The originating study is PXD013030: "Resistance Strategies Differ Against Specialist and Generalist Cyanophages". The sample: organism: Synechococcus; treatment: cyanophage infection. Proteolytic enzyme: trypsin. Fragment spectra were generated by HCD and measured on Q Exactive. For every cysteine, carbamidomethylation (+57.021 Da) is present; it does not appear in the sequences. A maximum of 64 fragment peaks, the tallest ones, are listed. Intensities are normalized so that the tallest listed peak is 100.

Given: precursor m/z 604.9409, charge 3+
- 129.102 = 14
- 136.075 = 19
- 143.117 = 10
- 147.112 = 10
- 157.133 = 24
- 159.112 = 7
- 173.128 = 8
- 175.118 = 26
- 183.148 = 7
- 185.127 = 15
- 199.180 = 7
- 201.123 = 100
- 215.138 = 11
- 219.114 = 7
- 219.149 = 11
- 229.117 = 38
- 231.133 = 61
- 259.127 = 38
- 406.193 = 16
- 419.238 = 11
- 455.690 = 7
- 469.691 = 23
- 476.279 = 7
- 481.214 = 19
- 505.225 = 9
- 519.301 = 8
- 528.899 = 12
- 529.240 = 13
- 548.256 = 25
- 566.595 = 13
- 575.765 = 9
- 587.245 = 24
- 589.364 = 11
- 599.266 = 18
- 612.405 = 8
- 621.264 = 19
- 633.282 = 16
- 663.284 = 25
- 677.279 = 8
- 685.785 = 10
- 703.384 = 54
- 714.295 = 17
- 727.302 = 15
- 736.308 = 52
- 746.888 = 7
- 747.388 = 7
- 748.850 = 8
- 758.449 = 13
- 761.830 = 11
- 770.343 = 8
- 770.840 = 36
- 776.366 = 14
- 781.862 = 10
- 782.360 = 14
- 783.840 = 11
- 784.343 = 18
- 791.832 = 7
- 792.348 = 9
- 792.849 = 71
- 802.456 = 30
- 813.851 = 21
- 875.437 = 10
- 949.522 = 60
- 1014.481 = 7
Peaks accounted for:
- y1 +R, 175.118
- y4 +NQM, 548.256
- y5 +D, 663.284
- y6 +L, 776.366
- y7 +V, 875.437
- y11++, 621.264
- y12++ +E, 685.785
- y13++ +T, 736.308
- y14++ +L, 792.849
- y14+++, 528.899
- y15+++ +I, 566.595
- b2 +DI, 229.117
- y13-H2O++, 727.302
- y14-H2O++, 783.840
- y14-NH3++, 784.343
- a2, 201.123
- parent-NH3+++, 599.266
Rank 1: DILTEAGAEVLDNQMR plus a calcium ion in place of two protons (+37.947 Da), site not determined (probable)
Observed mass: 1811.801 Da